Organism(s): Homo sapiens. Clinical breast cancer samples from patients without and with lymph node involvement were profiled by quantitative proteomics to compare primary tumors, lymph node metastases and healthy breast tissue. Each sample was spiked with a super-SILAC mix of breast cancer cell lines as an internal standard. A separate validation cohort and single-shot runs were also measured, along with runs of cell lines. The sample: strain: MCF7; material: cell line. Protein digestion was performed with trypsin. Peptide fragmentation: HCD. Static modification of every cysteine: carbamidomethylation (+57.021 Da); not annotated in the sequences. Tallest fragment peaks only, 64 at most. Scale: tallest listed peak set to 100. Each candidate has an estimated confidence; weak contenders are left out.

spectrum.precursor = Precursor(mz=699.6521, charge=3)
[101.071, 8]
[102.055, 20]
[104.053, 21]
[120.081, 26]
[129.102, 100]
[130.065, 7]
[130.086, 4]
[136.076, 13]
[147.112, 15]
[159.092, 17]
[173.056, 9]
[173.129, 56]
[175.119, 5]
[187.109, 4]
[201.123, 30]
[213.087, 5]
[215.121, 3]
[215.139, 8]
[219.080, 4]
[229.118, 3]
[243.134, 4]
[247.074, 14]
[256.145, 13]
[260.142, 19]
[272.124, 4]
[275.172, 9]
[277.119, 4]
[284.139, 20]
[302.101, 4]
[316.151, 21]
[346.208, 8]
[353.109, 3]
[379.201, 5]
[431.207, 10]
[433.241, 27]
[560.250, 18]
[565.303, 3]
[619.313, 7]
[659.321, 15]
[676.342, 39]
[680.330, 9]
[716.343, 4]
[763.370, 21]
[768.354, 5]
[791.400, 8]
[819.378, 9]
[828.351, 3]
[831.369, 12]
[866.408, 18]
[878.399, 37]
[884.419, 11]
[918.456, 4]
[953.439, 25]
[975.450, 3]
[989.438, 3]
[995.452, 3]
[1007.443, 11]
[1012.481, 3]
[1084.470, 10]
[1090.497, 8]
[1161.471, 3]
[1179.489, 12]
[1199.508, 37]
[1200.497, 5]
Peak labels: [(147.112, "y1+"), (275.172, "y2+"), (346.208, "y3+"), (433.241, "y4+"), (619.313, "y5+"), (676.342, "y6+"), (763.370, "y7+"), (878.399, "y8+"), (1007.443, "y9+"), (1179.489, "y11+"), (260.142, "b2+"), (819.378, "b6+"), (918.456, "b7+"), (1090.497, "b9+"), (129.102, "y1-H2O+"), (130.086, "y1-NH3+"), (659.321, "y6-NH3+"), (989.438, "y9-H2O+"), (1161.471, "y11-H2O+"), (272.124, "internal VGD"), (431.207, "internal PWF"), (560.250, "internal PWFE"), (716.343, "internal PWFEVG"), (101.071, "immonium Q"), (102.055, "immonium E"), (104.053, "immonium M"), (120.081, "immonium F"), (159.092, "immonium W")]
Candidates, best first:
1. MKPWFEVGDEN(deam)SGWSAQK - very high
Monoisotopic mass: 2095.9309 Da
Share of listed intensity explained: 55%
Cleavages seen: 12 of 17
Protein: General vesicular transport factor p115 (USO1, O60763)
Residues: 259-276
Organism: Homo sapiens
Precursor neutral mass: 2095.934 Da